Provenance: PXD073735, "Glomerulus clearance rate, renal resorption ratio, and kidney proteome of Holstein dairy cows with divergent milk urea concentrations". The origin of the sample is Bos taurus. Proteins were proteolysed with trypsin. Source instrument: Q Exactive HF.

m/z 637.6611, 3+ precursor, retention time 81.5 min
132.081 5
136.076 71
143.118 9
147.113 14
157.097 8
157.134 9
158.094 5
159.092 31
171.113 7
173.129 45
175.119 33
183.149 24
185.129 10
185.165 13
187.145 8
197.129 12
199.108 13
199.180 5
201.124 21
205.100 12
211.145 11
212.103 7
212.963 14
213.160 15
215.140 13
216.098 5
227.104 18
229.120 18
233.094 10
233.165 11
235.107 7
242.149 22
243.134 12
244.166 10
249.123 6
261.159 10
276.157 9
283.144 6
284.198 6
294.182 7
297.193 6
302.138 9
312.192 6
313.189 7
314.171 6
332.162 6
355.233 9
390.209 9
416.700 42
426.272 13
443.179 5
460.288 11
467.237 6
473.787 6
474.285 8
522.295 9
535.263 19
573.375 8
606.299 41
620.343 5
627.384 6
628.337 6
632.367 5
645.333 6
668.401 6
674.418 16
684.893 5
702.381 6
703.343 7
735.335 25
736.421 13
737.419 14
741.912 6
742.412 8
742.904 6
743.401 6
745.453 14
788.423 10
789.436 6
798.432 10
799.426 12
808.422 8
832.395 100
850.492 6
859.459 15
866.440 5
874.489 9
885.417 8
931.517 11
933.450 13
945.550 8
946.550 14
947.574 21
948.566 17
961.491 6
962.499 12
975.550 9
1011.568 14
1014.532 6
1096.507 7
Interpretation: AGLLALEFYTPEASSWR
Confidence: secure
Not ruled out: none found
Calculated monoisotopic mass: 1909.9574 Da; Precursor error: +2.1 ppm; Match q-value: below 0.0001; Source protein: Dipeptidyl peptidase 3 (DPP3, A0AAA9T7D8); Protein positions: 569-585; Precursor neutral mass: 1909.961 Da
Explained peaks: {"832.395": "y7", "136.076": "imm. Y", "416.700": "y7 2+", "606.299": "y5", "175.119": "y1", "159.092": "imm. W", "735.335": "y6", "242.149": "b3", "535.263": "y4", "426.272": "b5", "933.450": "y8", "355.233": "b4", "1096.507": "y9", "668.401": "b7", "314.171": "internal-ALE", "284.198": "internal-GLL", "158.094": "y1-NH3"}
Likely also present: TMVEFLEQGEATLSVVR [z=3] - b2 233.094, b3 332.162, y4 460.288, y5 573.375, y6 674.418, y7 745.453, y9 931.517